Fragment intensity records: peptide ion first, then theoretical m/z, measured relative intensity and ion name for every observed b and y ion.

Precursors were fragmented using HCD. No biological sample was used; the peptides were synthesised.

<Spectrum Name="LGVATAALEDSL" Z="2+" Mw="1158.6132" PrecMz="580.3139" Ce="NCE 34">
<mz>132.102 171.113 219.134 270.181 334.161 341.218 442.266 463.203 513.303 576.288 584.340 647.325 697.424 718.362 826.467 941.494 1028.526</mz>
<RelativeIntensity>100 20 97 34 15 15 10 10 19 6 37 4 11 3 4 8 3</RelativeIntensity>
<annotation>"y(1)" "b(2)" "y(2)" "b(3)" "y(3)" "b(4)" "b(5)" "y(4)" "b(6)" "y(5)" "b(7)" "y(6)" "b(8)" "y(7)" "b(9)" "b(10)" "b(11)"</annotation>
</Spectrum>

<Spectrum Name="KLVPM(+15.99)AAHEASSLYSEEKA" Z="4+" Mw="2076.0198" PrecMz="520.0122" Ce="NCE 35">
<mz>218.150 242.186 282.137 341.255 347.193 363.669 432.742 476.235 497.263 532.781 563.267 576.298 619.814 726.330</mz>
<RelativeIntensity>36 11 5 100 24 11 14 16 30 39 71 25 21 30</RelativeIntensity>
<annotation>"y(2)" "b(2)" "y(5)++" "b(3)" "y(3)" "y(6)++" "b(8)++" "y(4)" "b(9)++" "b(10)++" "y(5)" "b(11)++" "b(12)++" "y(6)"</annotation>
</Spectrum>

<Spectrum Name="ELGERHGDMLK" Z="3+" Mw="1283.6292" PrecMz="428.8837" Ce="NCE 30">
<mz>147.113 243.134 260.197 350.676 391.237 428.727 447.707 493.248 506.264 521.759 563.286 569.769 578.301 700.345 894.406</mz>
<RelativeIntensity>60 2 12 2 15 21 10 4 2 100 16 16 18 6 2</RelativeIntensity>
<annotation>"y(1)" "b(2)" "y(2)" "y(6)++" "y(3)" "y(7)++" "b(8)++" "y(8)++" "y(4)" "y(9)++" "y(5)" "b(10)++" "y(10)++" "y(6)" "b(8)"</annotation>
</Spectrum>

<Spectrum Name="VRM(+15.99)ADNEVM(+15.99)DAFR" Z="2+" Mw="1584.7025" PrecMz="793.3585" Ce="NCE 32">
<mz>175.119 256.177 322.187 393.224 508.251 589.276 703.319 754.355 832.362 931.430 997.441 1112.468 1183.505 1193.493 1264.530</mz>
<RelativeIntensity>30 8 5 100 5 37 4 26 10 5 43 5 5 12 3</RelativeIntensity>
<annotation>"y(1)" "b(2)" "y(2)" "y(3)" "y(4)" "b(5)" "b(6)" "y(6)" "b(7)" "b(8)" "y(8)" "y(9)" "y(10)" "b(10)" "b(11)"</annotation>
</Spectrum>

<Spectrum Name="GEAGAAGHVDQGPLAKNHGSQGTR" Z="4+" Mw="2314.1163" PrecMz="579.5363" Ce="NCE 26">
<mz>187.071 258.108 422.562 457.204 484.255 528.271 548.279 574.260 601.307 605.300 620.314 633.339 643.993 661.850 667.672 686.679 710.358 725.879 832.927</mz>
<RelativeIntensity>34 9 3 2 2 2 3 6 3 2 16 5 23 4 14 57 100 3 3</RelativeIntensity>
<annotation>"b(2)" "b(3)" "y(12)+++" "b(6)" "y(14)+++" "y(10)++" "y(5)" "b(13)++" "y(17)+++" "y(6)" "y(18)+++" "y(12)++" "y(19)+++" "y(13)++" "y(20)+++" "y(21)+++" "y(22)+++" "y(14)++" "y(16)++"</annotation>
</Spectrum>